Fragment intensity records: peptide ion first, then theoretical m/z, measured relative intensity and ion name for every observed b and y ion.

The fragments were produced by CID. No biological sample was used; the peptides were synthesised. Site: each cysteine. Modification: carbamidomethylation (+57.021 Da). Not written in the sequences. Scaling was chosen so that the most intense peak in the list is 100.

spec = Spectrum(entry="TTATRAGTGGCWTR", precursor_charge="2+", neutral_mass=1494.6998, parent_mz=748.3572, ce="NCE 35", mzs=[274.140, 276.167, 330.177, 375.187, 409.212, 419.187, 462.246, 483.217, 531.289, 561.267, 602.326, 610.777, 622.277, 647.309, 659.347, 661.301, 679.298, 697.833, 736.320, 760.395, 817.416, 837.367, 874.438, 894.389, 965.426, 1034.468, 1121.527, 1220.548, 1222.575, 1293.612, 1321.595], intensities=[4, 9, 2, 4, 3, 2, 9, 4, 30, 16, 22, 10, 12, 15, 12, 10, 20, 17, 45, 5, 15, 15, 15, 67, 100, 19, 3, 15, 1, 7, 29], assignment=["b3", "y2", "b7++", "b4", "b9++", "y7++", "y3", "y9++", "b5", "y10++", "b6", "b12++", "y4", "y12++", "b7", "b13++", "y5", "y13++", "y6", "b8", "b9", "y7", "b10", "y8", "y9", "b11", "y10", "b12", "y11", "y12", "b13"])

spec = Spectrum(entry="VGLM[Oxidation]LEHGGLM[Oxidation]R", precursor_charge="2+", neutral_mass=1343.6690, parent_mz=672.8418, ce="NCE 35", mzs=[270.181, 322.154, 343.674, 408.195, 417.217, 427.215, 435.238, 464.737, 492.260, 512.268, 530.301, 538.255, 549.281, 585.786, 594.797, 623.308, 659.343, 686.340, 796.402, 815.383, 853.424, 910.445, 928.467, 1023.529, 1075.502, 1170.565, 1188.586], intensities=[5, 5, 1, 1, 15, 3, 3, 4, 21, 4, 12, 43, 84, 6, 22, 82, 21, 100, 53, 59, 14, 7, 47, 11, 5, 11, 2], assignment=["b3", "y2", "y6++", "y7++", "b4", "b8++", "y3", "y8++", "y4", "b10++", "b5", "y9++", "y5", "b11++", "y10++", "y11++", "b6", "y6", "b7", "y7", "b8", "b9", "y8", "b10", "y9", "b11", "y10"])

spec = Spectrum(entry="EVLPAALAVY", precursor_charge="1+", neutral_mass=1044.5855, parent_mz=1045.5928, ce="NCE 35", mzs=[342.202, 439.255, 465.271, 510.292, 536.308, 581.329, 607.345, 694.413, 704.398, 765.451, 817.482, 864.519, 916.550], intensities=[1, 1, 1, 1, 1, 6, 1, 13, 18, 48, 7, 100, 1], assignment=["b3", "b4", "y4", "b5", "y5", "b6", "y6", "b7", "y7", "b8", "y8", "b9", "y9"])

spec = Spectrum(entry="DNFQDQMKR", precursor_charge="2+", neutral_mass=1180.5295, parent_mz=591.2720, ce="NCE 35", mzs=[175.119, 230.077, 281.660, 303.214, 339.174, 377.146, 403.203, 434.254, 476.737, 504.216, 505.204, 533.759, 562.313, 620.231, 677.340, 748.290, 805.398, 879.330, 952.467, 1007.425], intensities=[5, 13, 1, 6, 1, 8, 4, 9, 41, 1, 4, 100, 37, 9, 32, 2, 29, 4, 10, 1], assignment=["y1", "b2", "y4++", "y2", "y5++", "b3", "y6++", "y3", "y7++", "b8++", "b4", "y8++", "y4", "b5", "y5", "b6", "y6", "b7", "y7", "b8"])

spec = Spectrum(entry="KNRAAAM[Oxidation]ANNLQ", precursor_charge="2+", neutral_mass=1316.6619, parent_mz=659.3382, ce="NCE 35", mzs=[260.160, 374.203, 399.246, 470.283, 472.740, 488.246, 529.762, 541.320, 559.283, 586.304, 595.291, 612.358, 706.319, 759.393, 777.356, 830.430, 848.393, 919.430, 944.473, 1075.531, 1171.600, 1189.574], intensities=[4, 2, 3, 9, 1, 2, 27, 22, 12, 100, 47, 23, 1, 13, 1, 8, 9, 2, 5, 4, 27, 14], assignment=["y2", "y3", "b3", "b4", "b9++", "y4", "b10++", "b5", "y5", "b11++", "y11++", "b6", "y6", "b7", "y7", "b8", "y8", "y9", "b9", "y10", "b11", "y11"])

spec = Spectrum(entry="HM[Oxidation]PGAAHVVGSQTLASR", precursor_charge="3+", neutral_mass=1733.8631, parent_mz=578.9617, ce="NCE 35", mzs=[175.119, 262.151, 274.164, 285.102, 291.129, 333.188, 338.193, 359.658, 381.709, 382.154, 409.192, 410.220, 439.176, 446.272, 458.727, 459.754, 487.237, 509.288, 510.213, 530.753, 547.320, 577.817, 581.250, 594.783, 613.336, 645.306, 648.855, 675.378, 677.365, 701.848, 718.309, 725.892, 737.367, 762.410, 780.883, 799.409, 817.377, 819.432, 916.446, 918.500, 973.467, 1017.569, 1060.499, 1154.628, 1188.558, 1225.665, 1296.702, 1353.723], intensities=[1, 2, 1, 15, 1, 4, 1, 63, 1, 1, 65, 3, 1, 5, 33, 4, 12, 3, 1, 4, 13, 1, 1, 2, 1, 4, 1, 5, 2, 5, 11, 100, 6, 10, 1, 21, 2, 51, 1, 48, 1, 9, 1, 1, 1, 1, 1, 1], assignment=["y1", "y2", "y5++", "b2", "b6++", "y3", "y6++", "b7++", "y7++", "b3", "b8++", "y8++", "b4", "y4", "b9++", "y9++", "b10++", "y10++", "b5", "b11++", "y5", "y11++", "b6", "b12++", "y12++", "b13++", "y13++", "y6", "y14++", "b14++", "b7", "y15++", "b15++", "y7", "b16++", "y16++", "b8", "y8", "b9", "y9", "b10", "y10", "b11", "y11", "b12", "y12", "y13", "y14"])

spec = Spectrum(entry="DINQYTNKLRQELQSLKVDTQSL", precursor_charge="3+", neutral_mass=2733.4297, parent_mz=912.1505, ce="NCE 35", mzs=[343.161, 347.193, 448.240, 452.261, 471.220, 489.238, 563.267, 616.348, 623.831, 634.283, 662.336, 687.860, 735.331, 752.381, 790.430, 808.923, 822.949, 849.374, 872.952, 879.491, 903.515, 916.469, 943.539, 973.010, 977.469, 990.547, 1000.560, 1037.058, 1051.084, 1086.592, 1090.553, 1118.605, 1132.616, 1144.106, 1194.630, 1196.645, 1231.689, 1246.654, 1253.667, 1258.659, 1302.175, 1360.732, 1374.712, 1488.790, 1503.755, 1616.839, 1644.891, 1744.898, 1757.976, 1831.930, 1945.014], intensities=[4, 2, 5, 1, 6, 1, 2, 2, 15, 9, 6, 6, 8, 28, 26, 28, 19, 7, 35, 16, 5, 9, 5, 70, 3, 18, 12, 35, 35, 47, 8, 12, 36, 100, 29, 15, 11, 8, 20, 69, 11, 2, 1, 2, 2, 2, 1, 1, 1, 1, 1], assignment=["b3", "y3", "y4", "y8++", "b4", "b8++", "y5", "y11++", "b10++", "b5", "y6", "b11++", "b6", "b12++", "y7", "b13++", "y14++", "b7", "b14++", "y15++", "y8", "b15++", "y16++", "b16++", "b8", "y9", "y17++", "b17++", "y18++", "b18++", "b9", "y10", "y19++", "b19++", "b20++", "y20++", "y11", "b10", "y21++", "b21++", "b22++", "y12", "b11", "y13", "b12", "b13", "y14", "b14", "y15", "b15", "b16"])

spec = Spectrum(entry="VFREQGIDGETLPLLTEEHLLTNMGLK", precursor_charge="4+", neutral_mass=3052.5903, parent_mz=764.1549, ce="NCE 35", mzs=[247.144, 260.197, 266.648, 317.218, 330.677, 332.178, 342.864, 359.188, 403.245, 415.730, 445.262, 448.259, 462.575, 473.243, 500.269, 501.754, 513.792, 532.288, 562.302, 566.275, 570.315, 578.313, 608.010, 616.799, 641.692, 642.834, 660.346, 663.349, 673.341, 684.706, 693.358, 703.714, 717.368, 722.367, 749.900, 776.433, 778.409, 779.751, 797.757, 798.758, 806.442, 830.452, 831.439, 834.951, 841.444, 854.969, 869.454, 884.458, 885.475, 889.518, 911.511, 932.141, 945.479, 962.035, 969.836, 985.515, 1002.500, 1014.518, 1026.556, 1026.576, 1055.067, 1112.580, 1131.543, 1139.589, 1155.619, 1197.633, 1232.591, 1246.655, 1261.662, 1284.662, 1303.677, 1345.675, 1369.197, 1385.709, 1397.708], intensities=[1, 1, 1, 1, 1, 1, 1, 1, 2, 1, 1, 1, 1, 4, 1, 1, 1, 1, 2, 5, 16, 2, 6, 8, 1, 4, 5, 4, 18, 3, 6, 3, 5, 10, 16, 3, 1, 2, 1, 3, 4, 7, 3, 2, 4, 100, 1, 2, 3, 2, 15, 2, 5, 24, 3, 2, 1, 3, 6, 6, 3, 11, 2, 1, 1, 1, 2, 1, 1, 1, 1, 2, 1, 1, 1], assignment=["b2", "y2", "b4++", "y3", "b5++", "y6++", "y9+++", "b6++", "b3", "b7++", "y8++", "y4", "y12+++", "b8++", "y13+++", "b9++", "y9++", "b4", "y5", "b10++", "y15+++", "y10++", "y16+++", "b11++", "y17+++", "y11++", "b5", "y6", "b12++", "y18+++", "y12++", "y19+++", "b6", "b19+++", "y13++", "y7", "b14++", "y21+++", "b21+++", "y22+++", "y14++", "b7", "b22+++", "b15++", "y23+++", "y15++", "b23+++", "y24+++", "b16++", "y8", "y16++", "b25+++", "b8", "y17++", "b26+++", "y26+++", "b9", "b18++", "y18++", "y9", "y19++", "y20++", "b10", "b20++", "y10", "y22++", "b11", "b22++", "y23++", "y11", "b23++", "b12", "b24++", "y12", "b25++"])

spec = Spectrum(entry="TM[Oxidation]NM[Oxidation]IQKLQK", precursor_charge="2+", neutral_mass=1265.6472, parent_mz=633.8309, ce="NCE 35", mzs=[249.090, 275.171, 363.133, 379.250, 388.255, 440.207, 452.768, 496.749, 509.789, 510.169, 516.350, 560.778, 583.307, 623.253, 644.409, 751.311, 757.493, 879.406, 904.528, 992.490, 1018.571, 1120.549, 1165.607], intensities=[22, 25, 17, 2, 60, 18, 4, 28, 100, 100, 58, 79, 30, 25, 46, 44, 46, 24, 16, 88, 87, 97, 1], assignment=["b2", "y2", "b3", "y6++", "y3", "b7++", "y7++", "b8++", "y8++", "b4", "y4", "b9++", "y9++", "b5", "y5", "b6", "y6", "b7", "y7", "b8", "y8", "b9", "y9"])

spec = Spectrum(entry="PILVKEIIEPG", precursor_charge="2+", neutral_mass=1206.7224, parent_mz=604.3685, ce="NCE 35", mzs=[173.092, 211.144, 276.199, 302.135, 324.228, 393.224, 397.263, 415.219, 423.297, 453.805, 499.300, 518.326, 528.303, 551.392, 555.842, 566.852, 657.345, 680.434, 785.440, 793.518, 884.509, 906.602, 997.593, 1035.645, 1110.677], intensities=[10, 6, 1, 7, 6, 1, 1, 2, 4, 1, 1, 9, 1, 2, 1, 10, 1, 1, 7, 12, 7, 33, 21, 100, 1], assignment=["y2", "b2", "b5++", "y3", "b3", "y7++", "b7++", "y4", "b4", "b8++", "y9++", "b9++", "y5", "b5", "y10++", "b10++", "y6", "b6", "y7", "b7", "y8", "b8", "y9", "b9", "y10"])

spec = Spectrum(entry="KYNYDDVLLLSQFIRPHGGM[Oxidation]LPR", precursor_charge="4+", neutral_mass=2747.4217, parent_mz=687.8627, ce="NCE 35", mzs=[193.132, 272.172, 285.140, 292.166, 294.153, 295.160, 346.187, 385.256, 392.200, 400.167, 406.208, 432.905, 440.727, 475.591, 504.602, 506.243, 518.777, 532.291, 542.296, 562.785, 569.272, 575.319, 579.991, 589.313, 617.686, 619.327, 623.668, 646.334, 648.853, 662.843, 701.706, 712.883, 720.713, 726.872, 727.393, 739.720, 756.399, 781.747, 783.393, 788.732, 799.326, 800.406, 812.941, 819.762, 826.426, 856.948, 858.777, 869.483, 874.116, 880.446, 898.394, 926.025, 934.999, 975.559, 983.525, 1011.478, 1033.072, 1036.547, 1052.055, 1080.565, 1090.586, 1124.562, 1149.631, 1172.118, 1182.594, 1229.139, 1237.646, 1287.662, 1296.699, 1310.671, 1324.678], intensities=[1, 1, 1, 1, 1, 1, 1, 1, 1, 1, 1, 2, 3, 2, 7, 5, 9, 2, 12, 6, 3, 25, 9, 4, 7, 9, 4, 9, 45, 9, 3, 31, 4, 3, 2, 4, 100, 10, 8, 5, 8, 7, 61, 15, 6, 3, 8, 33, 58, 6, 19, 12, 4, 2, 2, 26, 1, 1, 1, 1, 3, 18, 1, 2, 1, 1, 3, 1, 1, 1, 1], assignment=["y3++", "y2", "b4++", "b2", "y8+++", "y5++", "y9+++", "y3", "y7++", "b6++", "b3", "y11+++", "y8++", "y12+++", "y13+++", "b8++", "y9++", "y4", "y14+++", "b9++", "b4", "y10++", "y15+++", "y5", "y16+++", "b10++", "b15+++", "y6", "y11++", "b11++", "b17+++", "y12++", "b18+++", "b12++", "y19+++", "b19+++", "y13++", "y20+++", "y7", "b20+++", "b6", "b13++", "y14++", "y21+++", "b21+++", "b14++", "b22+++", "y15++", "y22+++", "y8", "b7", "y16++", "b15++", "y17++", "b16++", "b8", "y18++", "y9", "b17++", "b18++", "y19++", "b9", "y10", "y20++", "b20++", "y21++", "b10", "b22++", "y11", "y22++", "b11"])

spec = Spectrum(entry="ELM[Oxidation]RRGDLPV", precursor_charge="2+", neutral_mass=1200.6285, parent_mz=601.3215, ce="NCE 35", mzs=[215.139, 243.134, 328.223, 351.689, 380.200, 406.741, 437.714, 443.250, 480.258, 494.256, 500.271, 536.800, 542.782, 546.270, 656.373, 702.372, 759.393, 874.420, 959.509, 987.504, 1072.593, 1084.557], intensities=[9, 1, 6, 2, 1, 2, 100, 1, 1, 14, 1, 21, 4, 1, 1, 1, 1, 3, 1, 1, 1, 1], assignment=["y2", "b2", "y3", "b5++", "b6++", "y7++", "b7++", "y4", "y8++", "b8++", "y5", "y9++", "b9++", "b4", "y6", "b5", "b6", "b7", "y8", "b8", "y9", "b9"])

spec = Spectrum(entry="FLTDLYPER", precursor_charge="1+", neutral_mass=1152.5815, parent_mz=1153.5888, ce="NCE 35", mzs=[362.207, 401.214, 477.234, 564.278, 590.318, 677.362, 753.382, 792.389, 850.435, 893.436, 979.477, 1006.520], intensities=[1, 5, 2, 5, 3, 100, 3, 4, 1, 2, 1, 1], assignment=["b3", "y3", "b4", "y4", "b5", "y5", "b6", "y6", "b7", "y7", "b8", "y8"])

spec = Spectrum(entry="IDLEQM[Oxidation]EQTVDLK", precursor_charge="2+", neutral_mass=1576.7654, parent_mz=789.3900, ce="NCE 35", mzs=[229.118, 260.197, 342.202, 352.203, 375.224, 416.724, 471.245, 474.292, 490.242, 554.271, 575.340, 599.304, 618.792, 675.334, 703.398, 732.848, 746.339, 832.441, 875.382, 979.477, 1003.440, 1104.488, 1107.535, 1203.556, 1236.578, 1318.583, 1349.662, 1431.667, 1464.689], intensities=[2, 21, 7, 1, 56, 1, 14, 17, 1, 13, 39, 10, 7, 100, 20, 11, 14, 30, 12, 44, 21, 11, 45, 38, 25, 28, 5, 19, 1], assignment=["b2", "y2", "b3", "y6++", "y3", "y7++", "b4", "y4", "y8++", "y9++", "y5", "b5", "y10++", "y11++", "y6", "y12++", "b6", "y7", "b7", "y8", "b8", "b9", "y9", "b10", "y10", "b11", "y11", "b12", "y12"])